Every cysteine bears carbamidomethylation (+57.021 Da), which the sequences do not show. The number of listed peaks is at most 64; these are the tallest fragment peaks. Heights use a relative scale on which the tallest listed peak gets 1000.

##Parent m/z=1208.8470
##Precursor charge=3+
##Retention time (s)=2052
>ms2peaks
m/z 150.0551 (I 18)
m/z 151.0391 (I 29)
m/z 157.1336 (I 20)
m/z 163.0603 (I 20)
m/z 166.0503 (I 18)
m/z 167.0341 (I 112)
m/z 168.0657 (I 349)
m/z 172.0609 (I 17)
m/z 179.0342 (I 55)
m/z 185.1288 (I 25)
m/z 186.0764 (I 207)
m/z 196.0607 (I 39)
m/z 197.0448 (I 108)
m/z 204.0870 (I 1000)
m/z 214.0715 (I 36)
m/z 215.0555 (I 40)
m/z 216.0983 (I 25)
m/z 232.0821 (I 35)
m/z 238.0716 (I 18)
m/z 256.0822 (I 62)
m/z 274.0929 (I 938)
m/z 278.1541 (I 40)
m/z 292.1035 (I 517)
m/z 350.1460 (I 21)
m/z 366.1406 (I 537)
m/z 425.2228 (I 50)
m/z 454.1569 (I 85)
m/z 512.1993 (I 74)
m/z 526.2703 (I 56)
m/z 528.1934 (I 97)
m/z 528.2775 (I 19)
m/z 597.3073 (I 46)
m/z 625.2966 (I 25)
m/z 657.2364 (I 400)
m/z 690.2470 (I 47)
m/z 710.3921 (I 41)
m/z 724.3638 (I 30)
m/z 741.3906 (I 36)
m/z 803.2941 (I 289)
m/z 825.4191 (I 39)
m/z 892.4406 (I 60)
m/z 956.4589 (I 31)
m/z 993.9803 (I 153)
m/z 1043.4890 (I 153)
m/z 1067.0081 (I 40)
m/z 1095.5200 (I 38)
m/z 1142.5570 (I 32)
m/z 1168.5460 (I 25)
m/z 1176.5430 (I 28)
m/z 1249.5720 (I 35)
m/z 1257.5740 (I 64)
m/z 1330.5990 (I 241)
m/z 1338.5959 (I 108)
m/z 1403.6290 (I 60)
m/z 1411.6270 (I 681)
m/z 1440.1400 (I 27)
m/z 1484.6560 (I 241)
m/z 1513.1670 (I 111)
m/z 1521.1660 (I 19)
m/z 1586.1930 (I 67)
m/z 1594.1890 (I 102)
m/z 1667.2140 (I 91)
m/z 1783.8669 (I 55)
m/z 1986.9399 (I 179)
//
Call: ALSQQNVSMDLATFMK with an N-glycan of about 1841 Da, composition not settled (confidence 0.90)
Neutral mass: 3623.519 Da
Ion assignments:
- y2, 278.15
- y3, 425.22
- y4, 526.27
- y5, 597.31
- y6, 710.39
- y7, 825.42
- y8, 956.46
- y9, 1043.49
- y10, 1142.56
- b2, 185.13
- b5, 528.28
- b7, 741.39
- b6-NH3, 625.30
- b7-NH3, 724.36
- a2, 157.13
- ox HexNAc-2H2O, 168.07
- ox HexNAc-H2O, 186.08
- ox HexNAc, 204.09
- ox NeuAc-H2O, 274.09
- ox NeuAc, 292.10
- ox HexHexNAc, 366.14
- ox HexHexNAcFuc, 512.20
- ox Hex2HexNAc, 528.19
- ox HexHexNAcNeuAc, 657.24
- Y0^2, 892.44
- Y1^2, 993.98
- Y1+Fuc^2, 1067.01
- Y2^2, 1095.52
- Y2+Fuc^2, 1168.55
- Y3^2, 1176.54
- Y4^2, 1257.57
- Y5^2, 1338.60
- Y0, 1783.87
- Y1, 1986.94
- internal SQ, 216.10

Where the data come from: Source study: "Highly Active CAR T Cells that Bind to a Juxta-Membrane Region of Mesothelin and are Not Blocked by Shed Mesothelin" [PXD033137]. The sample analysed here came from Homo sapiens. The study maps the protease cleavage sites that release shed mesothelin (MSLN) from cells, to support an antibody and CAR T cells that bind the juxta-membrane region. Shed MSLN was immunoaffinity-purified from patient ascites, fractionated and trypsin-digested to identify its C-terminal ends by LC-MS. The enzyme used for digestion was trypsin. Instrument for these spectra: Orbitrap Fusion.